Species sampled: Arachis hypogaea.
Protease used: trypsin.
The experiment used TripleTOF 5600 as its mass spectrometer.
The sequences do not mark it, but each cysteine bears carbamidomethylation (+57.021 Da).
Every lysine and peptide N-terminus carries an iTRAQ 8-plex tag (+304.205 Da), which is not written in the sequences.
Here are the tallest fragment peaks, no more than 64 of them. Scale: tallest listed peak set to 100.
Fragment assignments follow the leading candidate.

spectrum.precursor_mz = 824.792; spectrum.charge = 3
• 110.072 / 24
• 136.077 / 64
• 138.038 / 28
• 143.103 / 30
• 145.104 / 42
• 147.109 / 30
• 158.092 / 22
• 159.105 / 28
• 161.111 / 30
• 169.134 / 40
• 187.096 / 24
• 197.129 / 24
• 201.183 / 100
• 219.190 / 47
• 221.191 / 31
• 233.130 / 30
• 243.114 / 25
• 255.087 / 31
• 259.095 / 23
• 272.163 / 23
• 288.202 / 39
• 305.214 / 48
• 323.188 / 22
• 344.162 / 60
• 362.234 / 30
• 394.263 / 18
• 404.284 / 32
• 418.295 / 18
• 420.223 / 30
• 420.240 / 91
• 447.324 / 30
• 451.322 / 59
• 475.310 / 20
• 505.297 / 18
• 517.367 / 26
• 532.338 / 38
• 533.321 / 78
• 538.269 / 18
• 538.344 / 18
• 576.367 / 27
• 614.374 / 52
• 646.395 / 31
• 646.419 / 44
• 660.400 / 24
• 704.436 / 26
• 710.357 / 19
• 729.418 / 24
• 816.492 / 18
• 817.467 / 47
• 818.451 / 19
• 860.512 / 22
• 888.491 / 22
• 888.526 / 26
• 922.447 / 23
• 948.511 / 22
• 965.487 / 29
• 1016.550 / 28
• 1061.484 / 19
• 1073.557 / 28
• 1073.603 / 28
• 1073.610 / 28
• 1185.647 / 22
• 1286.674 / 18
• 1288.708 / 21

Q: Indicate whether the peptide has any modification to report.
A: Yes. Modification entry: oxidation on M13.

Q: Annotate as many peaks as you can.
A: y1+ 451.322; y2+ 614.374; y3+ 729.418; y7+ 1185.647; y8+ 1286.674; b1+ 420.240; b2+ 533.321; b3+ 646.419; b5+ 817.467; b6+ 888.526; b7+ 1016.550; b8+ 1073.603; a6+ 860.512; internal-GLT 272.163; internal-PVM(ox) 344.162; Imm-Y 136.077; cleaved tag 305.214

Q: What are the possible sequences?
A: DLIGNAQGLTPVM(ox)LDYK
Chance of being right: 0.99

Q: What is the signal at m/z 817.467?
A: The ion b5+ gives the peak at m/z 817.467; it corresponds to the first 5 residues (DLIGN), charge 1+.

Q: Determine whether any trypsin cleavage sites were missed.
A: None.

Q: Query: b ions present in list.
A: b1, b2, b3, b5, b6, b7 and b8.

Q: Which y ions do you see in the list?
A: y1, y2, y3, y7 and y8.